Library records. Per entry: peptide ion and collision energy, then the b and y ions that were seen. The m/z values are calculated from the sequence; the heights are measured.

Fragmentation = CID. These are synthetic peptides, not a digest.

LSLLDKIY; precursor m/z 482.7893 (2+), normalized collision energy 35
182.081 450 y1
201.123 230 b2
269.647 10 y4^2
295.165 60 y2
314.207 120 b3
382.731 280 y6^2
392.252 30 b7^2
423.260 60 y3
426.247 90 y7^2
427.292 180 b4
538.287 450 y4
542.318 50 b5
651.371 509 y5
670.413 160 b6
764.455 629 y6
783.497 999 b7
851.487 150 y7

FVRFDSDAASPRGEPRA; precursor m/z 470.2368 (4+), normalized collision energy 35
229.130 11 y6^3
247.144 95 b2
261.480 32 y7^3
290.491 21 y8^3
314.170 21 y9^3
333.174 147 b5^2
337.849 63 y10^3
343.209 452 y3
376.690 147 b6^2
391.717 221 y7^2
403.245 53 b3
405.202 95 y12^3
434.203 442 b7^2
435.233 999 y8^2
443.544 32 y13^3
492.567 11 y14^3
505.241 74 b9^2
506.270 694 y10^2
512.579 32 b14^3
529.273 32 y5
544.930 873 b15^3
548.757 21 b10^2
550.314 21 b4
563.784 305 y11^2
577.624 368 y16^3
597.283 21 b11^2
607.300 137 y12^2
664.813 11 y13^2
665.341 116 b5
738.347 11 y14^2
752.373 74 b6
867.400 95 b7
869.459 11 y8
938.437 32 b8

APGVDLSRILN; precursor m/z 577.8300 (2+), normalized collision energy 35
169.097 27 b2
226.119 108 b3
246.145 108 y2
301.685 27 y5^2
325.187 257 b4
358.227 40 y6^2
359.229 40 y3
398.719 135 b8^2
440.214 230 b5
455.261 419 b9^2
465.274 40 y8^2
511.803 999 b10^2
515.330 162 y4
542.311 878 y10^2
553.298 162 b6
602.362 351 y5
640.330 40 b7
715.446 283 y6
796.431 162 b8
830.473 878 y7
909.515 486 b9
929.541 54 y8
986.563 270 y9
1022.599 243 b10

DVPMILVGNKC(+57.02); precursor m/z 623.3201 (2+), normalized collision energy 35
179.048 10 y1
215.103 10 b2
307.143 10 y2
421.186 30 y3
443.196 20 b4
478.208 170 y4
516.272 999 y9^2
556.280 60 b5
565.807 10 y10^2
577.276 90 y5
669.364 70 b6
690.360 90 y6
768.432 140 b7
803.444 30 y7
825.454 40 b8
939.497 20 b9
1031.538 90 y9
1067.592 90 b10

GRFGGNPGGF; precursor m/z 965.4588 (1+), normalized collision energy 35
280.129 10 y3
361.198 40 b3
377.182 819 y4
418.220 50 b4
475.241 110 b5
491.225 50 y5
589.284 999 b6
605.268 60 y7
686.337 60 b7
743.358 140 b8
752.336 190 y8
800.380 420 b9
908.437 80 y9

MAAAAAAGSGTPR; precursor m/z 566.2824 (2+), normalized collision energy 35
175.119 53 y1
203.085 35 b2
272.172 508 y2
274.122 123 b3
323.169 35 y7^2
345.159 140 b4
373.219 368 y3
394.206 35 y9^2
416.196 280 b5
430.241 368 y4
465.244 105 y11^2
487.233 456 b6
517.273 280 y5
558.270 683 b7
574.294 999 y6
615.292 210 b8
645.331 614 y7
702.324 263 b9
716.369 614 y8
759.345 210 b10
787.406 386 y9
858.443 140 y10
860.393 596 b11
929.480 105 y11

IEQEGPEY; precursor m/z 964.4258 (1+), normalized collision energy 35
371.193 40 b3
408.177 360 y3
465.198 480 y4
500.235 190 b4
557.257 290 b5
594.241 340 y5
654.309 70 b6
722.299 839 y6
783.352 999 b7
851.342 60 y7

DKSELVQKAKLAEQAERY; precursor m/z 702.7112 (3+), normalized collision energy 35
244.129 40 b2
331.161 20 b3
338.182 50 y2
460.204 20 b4
467.225 30 y3
490.246 10 y8^2
538.262 90 y4
554.293 70 y9^2
564.325 160 b10^2
573.288 30 b5
589.812 70 y10^2
620.867 130 b11^2
653.859 90 y11^2
656.385 140 b12^2
666.321 190 y5
672.356 60 b6
717.889 70 y12^2
720.906 120 b13^2
767.423 190 y13^2
784.936 70 b14^2
795.363 190 y6
800.415 20 b7
820.454 50 b15^2
823.965 220 y14^2
866.400 290 y7
884.976 60 b16^2
888.486 240 y15^2
928.510 30 b8
932.002 999 y16^2
963.026 30 b17^2
979.484 230 y8
999.547 40 b9
1107.579 30 y9
1178.616 30 y10

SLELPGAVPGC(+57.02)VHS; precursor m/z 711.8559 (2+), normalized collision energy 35
201.123 10 b2
243.109 20 y2
330.166 160 b3
443.250 230 b4
490.735 190 y10^2
540.303 20 b5
547.277 80 y11^2
559.229 20 y5
597.324 10 b6
611.798 30 y12^2
656.282 669 y6
659.335 40 b13^2
668.361 90 b7
755.350 140 y7
767.430 509 b8
826.388 20 y8
883.409 40 y9
980.462 999 y10
1093.546 30 y11

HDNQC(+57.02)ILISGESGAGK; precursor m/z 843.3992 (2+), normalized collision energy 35
253.093 98 b2
275.171 28 y3
332.193 70 y4
367.136 56 b3
419.225 155 y5
459.748 14 y10^2
495.195 113 b4
497.742 56 b8^2
541.258 42 b9^2
548.267 42 y6
596.306 42 y12^2
605.289 267 y7
634.290 14 b11^2
655.225 113 b5
660.335 98 y13^2
677.806 70 b12^2
692.321 999 y8
706.317 56 b13^2
741.836 70 b14^2
768.309 352 b6
770.346 84 b15^2
774.870 28 y15^2
805.405 408 y9
881.393 366 b7
918.489 436 y10
994.477 718 b8
1031.573 183 y11
1081.510 141 b9
1138.531 42 b10
1191.604 225 y12
1267.574 281 b11
1319.662 98 y13
1354.606 42 b12
1411.627 28 b13
1433.705 366 y14
1482.664 113 b14
1539.686 56 b15
1548.732 113 y15

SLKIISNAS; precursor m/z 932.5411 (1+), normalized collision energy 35
329.218 30 b3
442.302 300 b4
491.246 40 y5
555.386 500 b5
604.330 50 y6
642.419 170 b6
732.425 160 y7
756.461 140 b7
827.499 999 b8
845.509 60 y8